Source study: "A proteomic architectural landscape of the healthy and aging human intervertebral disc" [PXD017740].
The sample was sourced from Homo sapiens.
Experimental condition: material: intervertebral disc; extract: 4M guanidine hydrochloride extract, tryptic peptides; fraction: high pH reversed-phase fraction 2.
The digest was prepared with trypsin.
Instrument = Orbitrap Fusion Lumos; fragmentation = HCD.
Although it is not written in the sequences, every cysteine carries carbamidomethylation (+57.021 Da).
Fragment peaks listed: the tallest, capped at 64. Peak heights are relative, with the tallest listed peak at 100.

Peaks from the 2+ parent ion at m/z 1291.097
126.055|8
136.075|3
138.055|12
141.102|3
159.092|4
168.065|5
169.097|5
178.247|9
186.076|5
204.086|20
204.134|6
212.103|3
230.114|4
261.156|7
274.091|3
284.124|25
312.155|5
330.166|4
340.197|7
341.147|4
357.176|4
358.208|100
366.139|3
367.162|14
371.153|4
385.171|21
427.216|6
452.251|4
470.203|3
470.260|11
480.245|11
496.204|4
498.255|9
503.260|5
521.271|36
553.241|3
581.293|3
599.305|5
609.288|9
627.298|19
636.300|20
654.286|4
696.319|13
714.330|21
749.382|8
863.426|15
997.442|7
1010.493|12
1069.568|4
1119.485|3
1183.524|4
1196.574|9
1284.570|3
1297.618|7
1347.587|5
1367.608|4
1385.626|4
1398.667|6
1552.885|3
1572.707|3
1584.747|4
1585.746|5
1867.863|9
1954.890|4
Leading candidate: PADTLESPGEWTTWFNIDYPGGK
Reliability: confident
Not ruled out: none found
Calculated mass: 2580.1809 Da | Cleavages seen: 18 of 22 | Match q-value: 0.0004 | From protein: Cartilage intermediate layer protein 1 (CILP, O75339) | Organism: Homo sapiens | Order not shown by the fragments: P1-A2, P8-E10, G22-K23
Assigned peaks:
y2: 204.134
y3: 261.156
y4: 358.208
y5: 521.271
y6: 636.300
y7: 749.382
y8: 863.426
y9: 1010.493
y10: 1196.574
y11: 1297.618
y12: 1398.667
y13: 1584.747
y16: 1867.863
y17: 1954.890
b2: 169.097
b3: 284.124
b4: 385.171
b5: 498.255
b6: 627.298
b7: 714.330
b10: 997.442
b11: 1183.524
b12: 1284.570
b13: 1385.626
y4-H2O: 340.197
b4-H2O: 367.162
b5-H2O: 480.245
b6-H2O: 609.288
b7-H2O: 696.319
b13-H2O: 1367.608
a2: 141.102
a4: 357.176
a5: 470.260
a6: 599.305
internal-PGG: 212.103
internal-DTL-H2O: 312.155
internal-DTL: 330.166
internal-ESPG: 371.153
internal-LESP: 427.216
internal-PGEW: 470.203
imm(Y): 136.075
imm(W): 159.092
y13 13C: 1585.746